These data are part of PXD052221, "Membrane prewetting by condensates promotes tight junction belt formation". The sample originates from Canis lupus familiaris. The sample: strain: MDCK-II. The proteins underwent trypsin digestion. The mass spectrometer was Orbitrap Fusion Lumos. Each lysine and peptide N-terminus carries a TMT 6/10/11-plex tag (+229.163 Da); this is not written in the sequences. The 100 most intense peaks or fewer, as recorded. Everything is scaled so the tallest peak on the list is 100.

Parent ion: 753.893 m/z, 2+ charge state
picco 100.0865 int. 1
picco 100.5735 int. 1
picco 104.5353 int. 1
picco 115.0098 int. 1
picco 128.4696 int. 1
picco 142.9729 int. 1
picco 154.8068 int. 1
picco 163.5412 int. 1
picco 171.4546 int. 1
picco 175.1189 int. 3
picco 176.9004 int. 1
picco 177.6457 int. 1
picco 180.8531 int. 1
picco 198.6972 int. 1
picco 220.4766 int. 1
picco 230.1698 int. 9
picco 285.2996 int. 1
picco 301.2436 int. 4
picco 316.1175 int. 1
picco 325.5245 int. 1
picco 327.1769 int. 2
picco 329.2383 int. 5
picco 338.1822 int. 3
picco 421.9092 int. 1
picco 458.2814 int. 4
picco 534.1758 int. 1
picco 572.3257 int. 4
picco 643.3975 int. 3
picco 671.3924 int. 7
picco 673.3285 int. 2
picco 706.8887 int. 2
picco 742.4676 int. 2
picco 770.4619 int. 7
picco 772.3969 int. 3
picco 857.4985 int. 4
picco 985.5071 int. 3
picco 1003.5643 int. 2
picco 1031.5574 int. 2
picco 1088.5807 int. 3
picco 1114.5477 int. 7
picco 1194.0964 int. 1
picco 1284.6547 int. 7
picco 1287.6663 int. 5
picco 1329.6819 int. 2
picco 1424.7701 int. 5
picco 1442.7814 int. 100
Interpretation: VENVVSSSGPM(+15.99)R
Match probability: 99%
Lower-ranked matches: nothing close
PTMs: oxidation on M11; Chemical formula: C59[13C]4H108N17[15N]O22S; Monoisotopic mass: 1505.7711 Da; Matched intensity: 33%; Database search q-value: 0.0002; Neutral mass: 1505.771 Da
Labelled peaks: 230.1698 is tag ion; 671.3924 is b4; 770.4619 is b5; 1114.5477 is y11-CH4SO; 329.2383 is b1; 458.2814 is b2; 572.3257 is b3; 301.2436 is a1; 857.4985 is b6; 985.5071 is y10-CH4SO; 772.3969 is y8-CH4SO; 1088.5807 is b9; 643.3975 is a4; 175.1189 is y1; 673.3285 is y7-CH4SO; 742.4676 is a5; 1003.5643 is a8; 1031.5574 is b8